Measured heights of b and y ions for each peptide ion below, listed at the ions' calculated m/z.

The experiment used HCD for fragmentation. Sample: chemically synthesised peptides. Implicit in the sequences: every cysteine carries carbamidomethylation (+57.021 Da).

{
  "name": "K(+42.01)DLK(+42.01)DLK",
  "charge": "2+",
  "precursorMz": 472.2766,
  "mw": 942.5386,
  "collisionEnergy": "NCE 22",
  "peak_list": [[147.113, 26, "y1"], [260.197, 100, "y2"], [286.140, 38, "b2"], [375.224, 17, "y3"], [399.224, 26, "b3"], [545.329, 24, "y4"], [569.329, 16, "b4"], [658.413, 54, "y5"], [684.356, 82, "b5"], [773.440, 42, "y6"], [797.440, 10, "b6"]]
}

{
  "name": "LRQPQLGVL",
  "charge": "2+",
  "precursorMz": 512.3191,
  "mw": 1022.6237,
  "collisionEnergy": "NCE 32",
  "peak_list": [[132.102, 24, "y1"], [231.170, 9, "y2"], [270.192, 7, "b2"], [288.192, 2, "y3"], [312.185, 9, "b5++"], [368.727, 4, "b6++"], [397.238, 22, "b7++"], [398.251, 8, "b3"], [401.276, 1, "y4"], [446.772, 7, "b8++"], [495.304, 2, "b4"], [623.362, 26, "b5"], [736.446, 23, "b6"], [793.468, 100, "b7"], [892.536, 28, "b8"]]
}

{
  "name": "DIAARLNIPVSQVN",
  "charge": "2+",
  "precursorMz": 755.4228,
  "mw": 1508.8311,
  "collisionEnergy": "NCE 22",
  "peak_list": [[133.061, 4, "y1"], [229.118, 3, "b2"], [232.129, 20, "y2"], [300.155, 2, "b3"], [360.188, 5, "y3"], [371.193, 1, "b4"], [447.220, 16, "y4"], [482.782, 5, "b9++"], [527.294, 3, "b5"], [532.317, 8, "b10++"], [575.833, 5, "b11++"], [639.862, 22, "b12++"], [640.378, 12, "b6"], [641.367, 3, "y12++"], [643.341, 100, "y6"], [689.396, 42, "b13++"], [754.421, 6, "b7"], [756.425, 4, "y7"], [867.505, 92, "b8"], [1063.626, 15, "b10"], [1150.658, 4, "b11"], [1278.716, 10, "b12"]]
}

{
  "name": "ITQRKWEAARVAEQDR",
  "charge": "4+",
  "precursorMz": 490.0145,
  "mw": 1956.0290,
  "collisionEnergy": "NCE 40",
  "peak_list": [[175.119, 41, "y1"], [215.139, 2, "b2"], [290.146, 2, "y2"], [418.204, 9, "y3"], [437.230, 2, "y7++"], [472.749, 4, "y8++"], [508.268, 29, "y9++"], [538.953, 5, "y13+++"], [547.247, 5, "y4"], [572.789, 19, "y10++"], [581.640, 26, "y14+++"], [594.980, 4, "b15+++"], [615.322, 100, "y15+++"], [618.284, 14, "y5"], [627.394, 3, "b5"], [665.829, 14, "y11++"], [717.353, 11, "y6"], [729.876, 11, "y12++"]]
}

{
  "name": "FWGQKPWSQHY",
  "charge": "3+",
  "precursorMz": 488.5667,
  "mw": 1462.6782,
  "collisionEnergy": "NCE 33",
  "peak_list": [[182.081, 24, "y1"], [319.140, 36, "y2"], [334.155, 12, "b2"], [409.185, 7, "y6++"], [447.199, 5, "y3"], [473.233, 14, "y7++"], [534.231, 19, "y4"], [537.262, 2, "y8++"], [565.773, 26, "y9++"], [658.812, 18, "y10++"], [720.310, 12, "y5"], [817.363, 100, "y6"], [945.458, 10, "y7"], [1130.538, 2, "y9"]]
}

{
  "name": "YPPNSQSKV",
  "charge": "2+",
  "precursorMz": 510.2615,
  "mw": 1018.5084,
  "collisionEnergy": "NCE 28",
  "peak_list": [[118.086, 2, "y1"], [246.181, 1, "y2"], [261.123, 24, "b2"], [333.213, 2, "y3"], [380.203, 9, "y7++"], [428.730, 90, "y8++"], [548.304, 3, "y5"], [662.347, 4, "y6"], [687.310, 2, "b6"], [759.400, 100, "y7"], [774.342, 3, "b7"], [856.452, 9, "y8"], [902.437, 2, "b8"]]
}

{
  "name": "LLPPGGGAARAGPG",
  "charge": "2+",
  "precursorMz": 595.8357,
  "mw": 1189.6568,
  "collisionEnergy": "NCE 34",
  "peak_list": [[173.092, 2, "y2"], [227.175, 2, "b2"], [434.225, 36, "y11++"], [482.752, 100, "y12++"], [528.289, 1, "y6"], [713.369, 3, "y9"], [770.390, 10, "y10"], [867.443, 16, "y11"], [964.496, 4, "y12"]]
}

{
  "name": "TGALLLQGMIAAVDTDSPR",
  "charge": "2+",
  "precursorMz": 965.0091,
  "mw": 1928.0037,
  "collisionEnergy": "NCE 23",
  "peak_list": [[230.114, 8, "b3"], [272.172, 13, "y2"], [343.198, 23, "b4"], [359.204, 17, "y3"], [456.282, 55, "b5"], [474.231, 6, "y4"], [569.366, 54, "b6"], [575.278, 15, "y5"], [680.830, 2, "y13++"], [690.305, 64, "y6"], [697.424, 49, "b7"], [754.446, 14, "b8"], [789.374, 40, "y7"], [793.914, 9, "y15++"], [850.456, 8, "y16++"], [860.411, 72, "y8"], [885.486, 36, "b9"], [885.975, 2, "y17++"], [931.448, 100, "y9"], [998.570, 53, "b10"], [1044.532, 48, "y10"], [1069.607, 40, "b11"], [1140.645, 21, "b12"], [1175.573, 20, "y11"], [1232.594, 94, "y12"], [1239.713, 26, "b13"], [1354.740, 5, "b14"], [1360.653, 57, "y13"], [1455.788, 3, "b15"], [1473.737, 29, "y14"], [1570.815, 3, "b16"], [1586.821, 7, "y15"], [1657.847, 2, "b17"]]
}

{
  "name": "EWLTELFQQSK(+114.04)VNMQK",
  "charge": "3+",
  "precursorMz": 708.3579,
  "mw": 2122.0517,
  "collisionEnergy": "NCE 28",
  "peak_list": [[147.113, 13, "y1"], [275.171, 9, "y2"], [316.129, 23, "b2"], [406.212, 6, "y3"], [429.213, 6, "b3"], [474.750, 4, "y7++"], [520.255, 22, "y4"], [530.261, 6, "b4"], [538.779, 7, "y8++"], [602.809, 8, "y9++"], [619.323, 21, "y5"], [676.343, 49, "y10++"], [732.885, 42, "y11++"], [797.406, 40, "y12++"], [847.930, 100, "y13++"], [861.461, 17, "y6"], [904.472, 57, "y14++"], [948.493, 27, "y7"], [997.512, 20, "y15++"], [1076.552, 27, "y8"], [1204.610, 16, "y9"], [1351.679, 6, "y10"]]
}

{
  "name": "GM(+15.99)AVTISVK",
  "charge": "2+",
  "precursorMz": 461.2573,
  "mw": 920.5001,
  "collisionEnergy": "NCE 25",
  "peak_list": [[147.113, 8, "y1"], [205.064, 73, "b2"], [246.181, 4, "y2"], [274.176, 1, "y5++"], [276.101, 35, "b3"], [333.213, 16, "y3"], [375.170, 7, "b4"], [432.747, 15, "y8++"], [446.297, 10, "y4"], [476.217, 1, "b5"], [547.345, 47, "y5"], [646.413, 35, "y6"], [717.451, 100, "y7"]]
}

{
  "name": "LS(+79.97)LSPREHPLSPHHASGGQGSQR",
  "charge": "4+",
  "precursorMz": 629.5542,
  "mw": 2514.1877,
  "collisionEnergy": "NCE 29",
  "peak_list": [[175.119, 10, "y1"], [281.090, 3, "b2"], [303.178, 3, "y2"], [447.231, 11, "y4"], [492.734, 67, "y10++"], [505.919, 32, "y15+++"], [561.263, 20, "y11++"], [575.290, 4, "y5"], [605.803, 24, "b10++"], [609.790, 42, "y12++"], [632.311, 6, "y6"], [653.306, 24, "y13++"], [679.004, 17, "y19+++"], [689.333, 34, "y7"], [690.329, 9, "b19+++"], [708.014, 24, "y20+++"], [709.848, 13, "y14++"], [745.709, 13, "y21+++"], [758.374, 44, "y15++"], [766.375, 6, "b13++"], [776.365, 100, "y8"], [847.402, 83, "y9"], [984.461, 31, "y10"], [1121.520, 4, "y11"], [1218.572, 6, "y12"]]
}

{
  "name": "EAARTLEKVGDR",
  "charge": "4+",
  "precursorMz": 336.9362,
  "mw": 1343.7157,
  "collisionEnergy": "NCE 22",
  "peak_list": [[175.119, 14, "y1"], [223.622, 6, "y4++"], [272.824, 3, "y7+++"], [287.669, 18, "y5++"], [290.146, 3, "y2"], [306.507, 3, "y8+++"], [321.682, 2, "b6++"], [347.167, 62, "y3"], [352.190, 50, "y6++"], [352.533, 11, "b10+++"], [358.540, 81, "y9+++"], [382.219, 100, "y10+++"], [405.898, 40, "y11+++"], [408.732, 33, "y7++"], [446.236, 65, "y4"], [450.251, 11, "b8++"], [459.256, 45, "y8++"], [574.331, 15, "y5"], [642.357, 5, "b6"], [703.373, 13, "y6"], [816.457, 2, "y7"]]
}